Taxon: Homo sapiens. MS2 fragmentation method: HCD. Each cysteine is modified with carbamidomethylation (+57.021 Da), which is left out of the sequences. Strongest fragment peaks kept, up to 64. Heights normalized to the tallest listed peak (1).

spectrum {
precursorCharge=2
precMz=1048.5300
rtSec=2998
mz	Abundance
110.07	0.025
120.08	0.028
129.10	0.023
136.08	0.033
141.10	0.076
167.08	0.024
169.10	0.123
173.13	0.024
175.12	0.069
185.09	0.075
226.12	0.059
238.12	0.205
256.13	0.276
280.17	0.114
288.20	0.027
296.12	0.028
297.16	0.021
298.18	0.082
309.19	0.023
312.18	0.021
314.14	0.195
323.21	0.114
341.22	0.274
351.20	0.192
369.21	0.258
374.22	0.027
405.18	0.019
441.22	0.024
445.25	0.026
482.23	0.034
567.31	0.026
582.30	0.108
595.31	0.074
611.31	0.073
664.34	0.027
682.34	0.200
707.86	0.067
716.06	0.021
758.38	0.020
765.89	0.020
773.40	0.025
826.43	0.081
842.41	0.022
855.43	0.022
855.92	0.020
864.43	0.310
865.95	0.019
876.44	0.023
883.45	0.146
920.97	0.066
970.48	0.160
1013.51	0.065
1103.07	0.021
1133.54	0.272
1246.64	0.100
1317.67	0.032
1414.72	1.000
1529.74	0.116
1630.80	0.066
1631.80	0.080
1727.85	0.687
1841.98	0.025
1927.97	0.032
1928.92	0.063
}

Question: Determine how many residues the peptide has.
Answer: Peptide length = 19 residues.

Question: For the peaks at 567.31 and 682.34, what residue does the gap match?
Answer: For a gap of 115.03, the match is aspartate (D), with residue mass 115.03.

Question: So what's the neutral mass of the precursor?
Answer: With 1.00728 as the proton mass, (m/z − 1.00728) × 2 = 2095.045 Da.

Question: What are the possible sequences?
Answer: APSLPTDPALYSGPFPFYR - high, 99%

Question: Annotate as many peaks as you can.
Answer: 120.08 [immonium F]; 136.08 [immonium Y]; 141.10 [a2]; 167.08 [internal PS-H2O]; 169.10 [b2]; 175.12 [y1]; 185.09 [internal PS]; 238.12 [b3-H2O]; 256.13 [b3]; 280.17 [internal PSL-H2O]; 296.12 [internal PTD-H2O]; 298.18 [internal PSL]; 314.14 [internal PTD]; 341.22 [a4]; 351.20 [b4-H2O]; 369.21 [b4]; 405.18 [internal YSGP]; 445.25 [internal PALY]; 482.23 [internal PTDPA]; 567.31 [b6]; 582.30 [y4]; 595.31 [internal PTDPAL]; 611.31 [internal PSLPTD]; 664.34 [b7-H2O]; 682.34 [b7]; 707.86 [y12^2+]; 826.43 [y6]; 855.92 [y15-NH3^2+]; 864.43 [y15^2+]; 883.45 [y7]; 920.97 [y16^2+]; 970.48 [y8]; 1133.54 [y9]; 1317.67 [y11]; 1414.72 [y12]; 1529.74 [y13]; 1630.80 [y14]; 1631.80 [y14 isotope]; 1727.85 [y15]; 1927.97 [y17]

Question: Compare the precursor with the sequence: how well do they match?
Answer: The calculated m/z is 1048.5280, so the error is +1.9 ppm.